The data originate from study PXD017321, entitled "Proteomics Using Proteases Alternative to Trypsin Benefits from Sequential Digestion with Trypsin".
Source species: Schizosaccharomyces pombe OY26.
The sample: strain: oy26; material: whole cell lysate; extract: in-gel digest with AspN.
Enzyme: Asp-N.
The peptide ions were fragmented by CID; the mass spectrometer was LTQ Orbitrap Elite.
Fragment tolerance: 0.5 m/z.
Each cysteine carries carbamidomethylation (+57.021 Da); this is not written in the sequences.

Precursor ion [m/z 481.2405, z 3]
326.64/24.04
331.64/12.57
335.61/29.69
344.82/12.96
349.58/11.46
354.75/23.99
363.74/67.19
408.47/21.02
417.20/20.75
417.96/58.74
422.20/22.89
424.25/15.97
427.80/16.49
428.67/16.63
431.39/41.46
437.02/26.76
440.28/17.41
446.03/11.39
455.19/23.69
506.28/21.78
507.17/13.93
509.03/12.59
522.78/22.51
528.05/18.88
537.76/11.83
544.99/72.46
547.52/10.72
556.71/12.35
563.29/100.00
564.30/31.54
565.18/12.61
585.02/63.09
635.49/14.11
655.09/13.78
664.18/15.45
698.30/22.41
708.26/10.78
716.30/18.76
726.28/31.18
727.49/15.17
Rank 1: DGTGGKSIYGSRFP, very high
Precursor mass error: -0.0 ppm; Explained intensity: 43%; From protein: Peptidyl-prolyl cis-trans isomerase B (cyp4, O94273); Protein positions: 94-107; Observed mass: 1440.700 Da
Interpreted peaks: 363.74: y6++, 431.39: b9-H2O++, 440.28: b9++, 506.28: y4+, 528.05: y9++, 563.29: y5+, 564.30: y5+ M+1, 585.02: y11++, 635.49: y12++, 664.18: y13++ or b13++, 716.30: b8+, 726.28: y6+